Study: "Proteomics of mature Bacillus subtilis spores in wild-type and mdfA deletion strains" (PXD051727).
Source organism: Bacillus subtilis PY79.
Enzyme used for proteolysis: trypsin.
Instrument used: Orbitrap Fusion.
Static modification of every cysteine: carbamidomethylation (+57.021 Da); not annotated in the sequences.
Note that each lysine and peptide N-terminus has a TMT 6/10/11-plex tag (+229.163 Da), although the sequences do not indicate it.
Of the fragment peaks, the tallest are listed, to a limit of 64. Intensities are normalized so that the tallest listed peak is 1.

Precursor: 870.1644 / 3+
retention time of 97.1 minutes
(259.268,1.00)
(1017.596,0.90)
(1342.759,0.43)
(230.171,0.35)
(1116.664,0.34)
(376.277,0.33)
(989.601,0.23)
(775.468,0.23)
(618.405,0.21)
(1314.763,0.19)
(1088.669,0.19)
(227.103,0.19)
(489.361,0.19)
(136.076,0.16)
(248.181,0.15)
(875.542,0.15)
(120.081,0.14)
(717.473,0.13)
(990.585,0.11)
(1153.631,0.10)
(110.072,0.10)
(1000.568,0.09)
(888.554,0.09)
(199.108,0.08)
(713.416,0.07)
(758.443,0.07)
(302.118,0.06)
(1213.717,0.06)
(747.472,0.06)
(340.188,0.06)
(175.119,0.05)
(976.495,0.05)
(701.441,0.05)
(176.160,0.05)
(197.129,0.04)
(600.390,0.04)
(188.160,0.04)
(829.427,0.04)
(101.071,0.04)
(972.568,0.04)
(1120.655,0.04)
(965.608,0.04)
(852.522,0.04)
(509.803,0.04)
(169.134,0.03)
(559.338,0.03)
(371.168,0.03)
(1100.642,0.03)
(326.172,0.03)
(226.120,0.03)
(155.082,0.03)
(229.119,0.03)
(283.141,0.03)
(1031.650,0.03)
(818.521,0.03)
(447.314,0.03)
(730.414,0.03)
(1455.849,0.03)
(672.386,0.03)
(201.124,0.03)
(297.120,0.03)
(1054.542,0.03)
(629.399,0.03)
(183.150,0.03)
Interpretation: RLFEIEVPEIYDGTVELK (0.90)
PTMs: only the fixed ones; Chemical formula: C115[13C]8H196N24[15N]2O35; Theoretical neutral mass: 2607.4566 Da; Share of listed intensity explained: 69%
Assigned peaks: 1017.596 is b6, 1342.759 is b9, 230.171 is whole tag, 1116.664 is b7, 376.277 is y1, 989.601 is a6, 775.468 is b4, 618.405 is y3, 1314.763 is a9, 1088.669 is a7, 227.103 is int PE, 489.361 is y2, 136.076 is immonium Y, 875.542 is y6, 120.081 is immonium F, 717.473 is y4, 1153.631 is y8, 1000.568 is b6-NH3, 888.554 is b5, 199.108 is int PE-CO, 758.443 is b4-NH3, 1213.717 is b8, 747.472 is a4, 340.188 is int PEI, 197.129 is int VP, 600.390 is y3-H2O, 972.568 is y7-H2O, 169.134 is int VP-CO, 326.172 is int EVP, 229.119 is int EV, 818.521 is y5, 1455.849 is b10, 201.124 is int TV, 629.399 is b3-NH3